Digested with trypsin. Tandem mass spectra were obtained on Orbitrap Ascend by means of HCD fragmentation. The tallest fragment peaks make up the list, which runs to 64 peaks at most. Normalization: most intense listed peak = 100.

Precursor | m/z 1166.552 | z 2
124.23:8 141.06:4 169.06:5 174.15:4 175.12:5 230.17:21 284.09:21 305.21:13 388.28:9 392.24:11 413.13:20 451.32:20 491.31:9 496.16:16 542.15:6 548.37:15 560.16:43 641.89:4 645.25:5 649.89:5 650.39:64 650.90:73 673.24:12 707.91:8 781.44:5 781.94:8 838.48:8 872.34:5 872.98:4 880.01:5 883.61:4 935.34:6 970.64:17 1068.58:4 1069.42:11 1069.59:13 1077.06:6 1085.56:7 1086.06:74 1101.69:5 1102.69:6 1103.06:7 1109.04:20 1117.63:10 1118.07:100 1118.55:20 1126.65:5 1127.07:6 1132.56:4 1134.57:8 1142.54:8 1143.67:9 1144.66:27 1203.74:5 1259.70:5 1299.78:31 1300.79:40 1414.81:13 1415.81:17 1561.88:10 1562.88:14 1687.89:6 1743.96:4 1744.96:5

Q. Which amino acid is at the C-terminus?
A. Lysine [K].

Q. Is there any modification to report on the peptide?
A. Yes, specifically acetylation on the N-terminus, phosphorylation on S1, oxidation on M5, a TMTpro tag on K13 and a TMTpro tag on K14.

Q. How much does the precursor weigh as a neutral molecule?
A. 2331.089 Da [(m/z − 1.00728) × 2].

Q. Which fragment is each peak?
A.
560.16 b5-H3PO4
1300.79 y6 iso1
1299.78 y6
284.09 b3-H3PO4
413.13 b4-H3PO4
451.32 y1
1415.81 y7 iso1
970.64 y3
1562.88 y8 iso1
305.21 intact tag
1414.81 y7
673.24 b6-H3PO4
1561.88 y8
707.91 y7²⁺
781.94 y8²⁺ iso1
1102.69 y4 iso1
935.34 b8-H3PO4
781.44 y8²⁺
169.06 b2-H3PO4
1101.69 y4
883.61 y2

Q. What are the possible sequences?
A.
1. (+42.01)-S(+79.97)GDEM(+15.99)IFDPTMSK(+304.21)K(+304.21)	0.99